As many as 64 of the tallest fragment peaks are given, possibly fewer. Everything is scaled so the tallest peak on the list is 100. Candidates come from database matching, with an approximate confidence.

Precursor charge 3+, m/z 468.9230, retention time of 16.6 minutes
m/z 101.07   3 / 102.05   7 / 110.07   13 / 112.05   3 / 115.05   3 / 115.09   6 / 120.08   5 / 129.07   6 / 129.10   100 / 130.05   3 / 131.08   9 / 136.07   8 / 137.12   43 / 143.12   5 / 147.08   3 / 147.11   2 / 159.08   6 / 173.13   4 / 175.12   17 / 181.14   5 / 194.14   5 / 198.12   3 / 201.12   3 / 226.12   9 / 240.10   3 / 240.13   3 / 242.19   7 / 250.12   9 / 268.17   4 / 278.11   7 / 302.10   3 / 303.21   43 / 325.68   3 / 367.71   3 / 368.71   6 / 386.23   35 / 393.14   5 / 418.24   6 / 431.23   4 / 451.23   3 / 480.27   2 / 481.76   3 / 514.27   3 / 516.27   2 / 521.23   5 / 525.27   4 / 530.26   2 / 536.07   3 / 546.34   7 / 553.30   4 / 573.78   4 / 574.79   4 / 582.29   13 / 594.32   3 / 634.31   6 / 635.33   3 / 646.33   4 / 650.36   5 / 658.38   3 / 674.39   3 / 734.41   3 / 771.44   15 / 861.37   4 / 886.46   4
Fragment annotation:
175.12 y1
303.21 y2
418.24 y3
546.34 y4
674.39 y5
771.44 y6
386.23 y6²⁺
886.46 y7
525.27 y8²⁺
582.29 y9²⁺
646.33 y10²⁺
431.23 y10³⁺
242.19 b2
634.31 b5
516.27 y8-H2O²⁺
573.78 y9-NH3²⁺
393.14 int. NYD
521.23 int. KNYD
101.07 imm(Q)
136.07 imm(Y)
Peptide matches:
1. LKNYDPQKDKR (confident, 99%)
Mods: none
Chemical formula: C61H101N19O19
Precursor mass error: -3.5 ppm
Share of listed intensity explained: 37%
Bonds covered: 10 of 10
From protein: Large ribosomal subunit protein uL1 (RPL10A, P62906)
Position in protein: 38-48
Organism: Homo sapiens
Residues the ladder does not order: none

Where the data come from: Taxonomy: Homo sapiens. Experimental condition: material: cell lysate; method: SILAC, Q Exactive; silac pair: MCF-10A vs MCF-7. Note that fragmentation was by HCD.